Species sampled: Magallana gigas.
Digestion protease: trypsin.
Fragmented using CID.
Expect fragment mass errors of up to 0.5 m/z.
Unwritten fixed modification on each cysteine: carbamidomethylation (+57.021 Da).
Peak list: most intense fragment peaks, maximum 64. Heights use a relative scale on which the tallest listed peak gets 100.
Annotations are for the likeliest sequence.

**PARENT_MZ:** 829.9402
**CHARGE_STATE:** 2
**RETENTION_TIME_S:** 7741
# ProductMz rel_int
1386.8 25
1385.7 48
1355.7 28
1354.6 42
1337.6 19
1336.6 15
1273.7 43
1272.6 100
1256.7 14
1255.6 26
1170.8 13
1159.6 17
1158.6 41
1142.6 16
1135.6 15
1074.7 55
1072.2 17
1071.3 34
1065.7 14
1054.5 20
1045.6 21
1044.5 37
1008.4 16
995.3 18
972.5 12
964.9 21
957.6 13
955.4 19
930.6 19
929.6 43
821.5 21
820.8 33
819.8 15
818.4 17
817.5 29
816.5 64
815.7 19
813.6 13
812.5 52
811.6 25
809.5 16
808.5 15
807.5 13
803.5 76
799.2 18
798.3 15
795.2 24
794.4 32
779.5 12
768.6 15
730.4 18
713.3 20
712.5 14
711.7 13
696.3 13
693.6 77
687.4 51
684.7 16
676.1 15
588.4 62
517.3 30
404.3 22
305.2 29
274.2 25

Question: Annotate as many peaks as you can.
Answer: {"y12": 1272.6, "y13++": 693.6, "y8": 816.5, "y6": 588.4, "y7": 687.4, "y13": 1385.7, "y9": 929.6, "y12 isotope": 1273.7, "b12": 1354.6, "y11": 1158.6, "y10": 1044.5, "prec-H2O++": 820.8, "y5": 517.3, "y8 isotope": 817.5, "y3": 305.2, "b12 isotope": 1355.7, "b11": 1255.6, "y13 isotope": 1386.8, "b2": 274.2, "y4": 404.3, "y10 isotope": 1045.6, "b9-NH3": 1054.5, "b6-NH3": 713.3, "b8-NH3": 955.4, "b12-NH3": 1337.6, "y9 isotope": 930.6, "b6": 730.4, "y11 isotope": 1159.6, "b10": 1142.6, "b12-H2O": 1336.6, "b11 isotope": 1256.7, "b8": 972.5}

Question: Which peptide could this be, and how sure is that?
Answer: SWINNDLEVALVGTK
Conf.: near certain